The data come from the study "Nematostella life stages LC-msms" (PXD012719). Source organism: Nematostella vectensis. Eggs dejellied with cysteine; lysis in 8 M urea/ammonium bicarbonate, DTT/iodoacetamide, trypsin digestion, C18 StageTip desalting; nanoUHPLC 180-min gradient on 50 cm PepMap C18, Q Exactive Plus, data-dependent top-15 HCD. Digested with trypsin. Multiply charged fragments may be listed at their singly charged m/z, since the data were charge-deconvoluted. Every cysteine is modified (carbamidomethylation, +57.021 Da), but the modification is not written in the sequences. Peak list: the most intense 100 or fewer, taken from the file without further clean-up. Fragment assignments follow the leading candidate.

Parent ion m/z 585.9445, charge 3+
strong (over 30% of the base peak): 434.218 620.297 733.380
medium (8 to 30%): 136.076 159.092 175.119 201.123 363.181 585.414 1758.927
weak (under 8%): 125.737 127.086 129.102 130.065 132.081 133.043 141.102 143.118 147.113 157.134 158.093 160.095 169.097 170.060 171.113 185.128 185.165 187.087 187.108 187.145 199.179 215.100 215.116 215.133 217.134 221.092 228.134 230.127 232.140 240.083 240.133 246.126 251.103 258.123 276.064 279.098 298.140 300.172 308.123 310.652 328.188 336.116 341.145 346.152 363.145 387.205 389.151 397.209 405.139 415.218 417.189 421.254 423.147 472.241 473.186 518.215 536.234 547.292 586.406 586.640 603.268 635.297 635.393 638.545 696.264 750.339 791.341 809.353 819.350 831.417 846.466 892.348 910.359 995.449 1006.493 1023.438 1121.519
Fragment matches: y1 = 175.119 | y2 = 232.140 | y3 = 363.181 | y4 = 434.218 | y5 = 620.297 | y5²⁺ = 310.652 | y6 = 733.380 | y7 = 846.466 | y8 = 1006.493 | y9 = 1121.519 | b2 = 215.100 | b3 = 328.188 | b4 = 415.218 | b5 = 472.241 | b6 = 635.297 | b7 = 750.339 | b8 = 910.359 | b9 = 1023.438 | y1-NH3 = 158.093 | y2-NH3 = 215.116 | y3-NH3 = 346.152 | y4-NH3 = 417.189 | y5-NH3 = 603.268 | b4-H2O = 397.209 | b8-H2O = 892.348 | a2 = 187.108 | a9 = 995.449 | internal LS = 201.123 | internal GY = 221.092 | internal WA-CO = 230.127 | internal YD-CO = 251.103 | internal WA = 258.123 | internal DC = 276.064 | internal YD = 279.098 | internal LW = 300.172 | internal SGY = 308.123 | internal CLL = 387.205 | internal DCL = 389.151 | imm(C(cam)) = 133.043 | imm(Y) = 136.076 | imm(W) = 159.092 | imm(W) 13C = 160.095
Rank 1: VDLSGYDCLLWAMGR
Estimated probability: 0.99
PTMs: only the fixed ones | Chemical formula: C77H118N20O23S2 | Bonds covered: 13 of 14 | From protein: Glutathione reductase (NEMVEDRAFT_v1g164144, A7RYC0) | Protein positions: 256-270